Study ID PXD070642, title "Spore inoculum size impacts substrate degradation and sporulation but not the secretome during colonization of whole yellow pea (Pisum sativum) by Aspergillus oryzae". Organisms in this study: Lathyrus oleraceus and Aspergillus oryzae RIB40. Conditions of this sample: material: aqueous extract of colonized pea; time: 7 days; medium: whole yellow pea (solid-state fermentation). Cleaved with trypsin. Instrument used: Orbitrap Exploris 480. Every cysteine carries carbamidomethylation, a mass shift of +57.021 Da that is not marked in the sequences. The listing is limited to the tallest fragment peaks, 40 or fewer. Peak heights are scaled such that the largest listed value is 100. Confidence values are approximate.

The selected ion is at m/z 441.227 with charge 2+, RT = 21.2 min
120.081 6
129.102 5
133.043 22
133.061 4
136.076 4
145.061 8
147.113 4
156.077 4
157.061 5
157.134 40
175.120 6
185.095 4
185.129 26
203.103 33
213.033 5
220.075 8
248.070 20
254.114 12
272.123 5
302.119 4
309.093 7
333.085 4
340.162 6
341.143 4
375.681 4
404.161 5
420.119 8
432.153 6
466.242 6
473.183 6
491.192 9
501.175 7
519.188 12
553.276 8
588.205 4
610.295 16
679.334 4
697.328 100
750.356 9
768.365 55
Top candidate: IASGSSGFR - 0.99
Mods: none
Molecular formula: C37H60N12O13
Calculated monoisotopic mass: 880.4403 Da
Explained intensity: 58%
Bond coverage: 6 of 8
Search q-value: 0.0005
Protein's organism: Aspergillus oryzae
Measured neutral mass: 880.439 Da
Peptide ends: one end was not made by the enzyme
Residues the ladder does not order: S6-F8
Explained peaks: 175.120 y1, 466.242 y4, 553.276 y5, 610.295 y6, 697.328 y7, 768.365 y8, 185.129 b2, 340.162 y7-H2O²⁺, 750.356 y8-H2O, 375.681 y8-H2O²⁺, 157.134 a2, 145.061 internal SG, 120.081 imm(F)